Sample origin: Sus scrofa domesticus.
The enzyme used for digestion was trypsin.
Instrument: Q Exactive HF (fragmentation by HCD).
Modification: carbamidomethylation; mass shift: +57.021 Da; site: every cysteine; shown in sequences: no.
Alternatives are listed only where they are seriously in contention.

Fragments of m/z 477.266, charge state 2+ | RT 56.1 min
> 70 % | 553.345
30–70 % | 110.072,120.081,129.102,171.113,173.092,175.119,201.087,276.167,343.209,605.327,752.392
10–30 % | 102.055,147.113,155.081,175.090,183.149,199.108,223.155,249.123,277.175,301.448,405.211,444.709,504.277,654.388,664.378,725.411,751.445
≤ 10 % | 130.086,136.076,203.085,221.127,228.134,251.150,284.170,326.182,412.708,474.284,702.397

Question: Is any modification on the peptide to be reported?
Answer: No, nothing to report.

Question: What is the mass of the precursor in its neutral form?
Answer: Result 952.517 Da; calc: (m/z − 1.00728) × 2.

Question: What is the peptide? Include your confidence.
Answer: MAPTPIPAR
Confidence in the match: 99%

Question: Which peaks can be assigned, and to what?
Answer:
y1+ 175.119
y3+ 343.209
y5+ 553.345
y5++ 277.175
y6+ 654.388
y7+ 751.445
b2+ 203.085
y3-NH3+ 326.182
a2+ 175.090
Another precursor seems to contribute: AEFTVETR, 2+, precursor 476.74. Ions: b2+ 201.087, y2+ 276.167, y3+ 405.211, y4+ 504.277, y5+ 605.327, y6+ 752.392